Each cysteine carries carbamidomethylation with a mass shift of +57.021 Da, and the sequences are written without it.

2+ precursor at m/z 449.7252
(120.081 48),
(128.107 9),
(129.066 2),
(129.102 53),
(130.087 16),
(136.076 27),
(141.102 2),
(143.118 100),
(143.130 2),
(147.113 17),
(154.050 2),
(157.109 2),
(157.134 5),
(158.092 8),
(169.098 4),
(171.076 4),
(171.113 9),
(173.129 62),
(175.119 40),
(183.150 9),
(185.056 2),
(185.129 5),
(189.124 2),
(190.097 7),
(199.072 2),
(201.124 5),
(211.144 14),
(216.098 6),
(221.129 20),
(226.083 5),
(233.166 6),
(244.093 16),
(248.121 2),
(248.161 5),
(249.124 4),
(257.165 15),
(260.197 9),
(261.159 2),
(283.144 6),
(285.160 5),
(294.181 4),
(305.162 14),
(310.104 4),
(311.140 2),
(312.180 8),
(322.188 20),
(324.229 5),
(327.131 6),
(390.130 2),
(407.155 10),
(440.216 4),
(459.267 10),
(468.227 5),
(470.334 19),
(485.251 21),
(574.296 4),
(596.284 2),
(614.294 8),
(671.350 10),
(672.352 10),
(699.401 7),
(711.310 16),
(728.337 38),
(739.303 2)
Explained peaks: 120.08 [Imm-F] | 136.08 [Imm-Y] | 143.12 [a2] | 157.11 [y1-H2O] | 158.09 [y1-NH3] | 171.11 [b2] | 175.12 [y1] | 216.10 [int. NE-CO] | 226.08 [int. NE-H2O] | 244.09 [int. NE] | 283.14 [int. YF-CO] | 285.16 [b3] | 305.16 [y2-NH3] | 311.14 [int. YF] | 322.19 [y2] | 407.16 [int. NEY] | 468.23 [y3-NH3] | 485.25 [y3] | 596.28 [y4-H2O] | 614.29 [y4] | 711.31 [y5-NH3] | 728.34 [y5]
Top candidate: GINEYFR (99%)
Mods: none
Formula: C41H59N11O12
Monoisotopic mass: 897.4345 Da
Bond coverage: 5 of 6
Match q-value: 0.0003
Protein: DNA topoisomerase (ATP-hydrolyzing) (TDE_2245, Q73KH3)
Taxon: Treponema denticola
Stretches of unproven order: G1-I2

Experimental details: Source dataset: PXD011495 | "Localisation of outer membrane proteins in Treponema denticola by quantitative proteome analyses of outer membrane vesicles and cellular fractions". This sample is of Treponema denticola ATCC 35405 origin. Conditions of this sample: strain: ATCC 35405. The proteins were cleaved with trypsin. Mass spectrometer: Q Exactive. Fragmentation method: HCD.